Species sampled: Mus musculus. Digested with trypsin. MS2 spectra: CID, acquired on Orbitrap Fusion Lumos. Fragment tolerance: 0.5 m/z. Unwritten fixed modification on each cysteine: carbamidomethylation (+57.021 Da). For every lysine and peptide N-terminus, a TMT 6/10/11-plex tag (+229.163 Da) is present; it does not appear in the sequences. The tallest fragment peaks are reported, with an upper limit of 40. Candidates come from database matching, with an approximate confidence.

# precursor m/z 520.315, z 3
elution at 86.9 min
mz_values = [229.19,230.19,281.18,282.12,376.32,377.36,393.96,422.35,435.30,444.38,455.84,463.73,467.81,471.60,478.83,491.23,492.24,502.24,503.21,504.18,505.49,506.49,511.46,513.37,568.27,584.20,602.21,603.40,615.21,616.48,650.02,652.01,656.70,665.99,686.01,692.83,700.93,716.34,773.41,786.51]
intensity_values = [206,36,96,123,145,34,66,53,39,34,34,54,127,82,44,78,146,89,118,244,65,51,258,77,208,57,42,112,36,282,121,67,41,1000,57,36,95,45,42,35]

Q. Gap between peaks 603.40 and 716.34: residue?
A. Subtraction gives 112.94, which matches the residue mass of leucine or isoleucine (L/I) (113.08).

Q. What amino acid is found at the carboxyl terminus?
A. Leucine or isoleucine, L/I.

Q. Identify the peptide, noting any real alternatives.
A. IFILGPSHHVPL
Confidence in the match: 99%

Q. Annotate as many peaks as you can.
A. 229.19: y(2), 602.21: y(5), 786.51: y(7), 393.96: y(7)²⁺, 422.35: y(8)²⁺, 282.12: y(8)³⁺, 478.83: y(9)²⁺, 603.40: b(3), 716.34: b(4), 773.41: b(5), 616.48: b(9)²⁺, 665.99: b(10)²⁺

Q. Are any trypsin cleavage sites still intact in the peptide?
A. Missed sites: 0.

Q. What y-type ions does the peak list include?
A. y2, y5, y7, y8 and y9.

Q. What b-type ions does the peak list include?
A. b3, b4, b5, b9 and b10.

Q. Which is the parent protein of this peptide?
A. Protein MEMO1 (Memo1, Q91VH6), residues 74 to 85.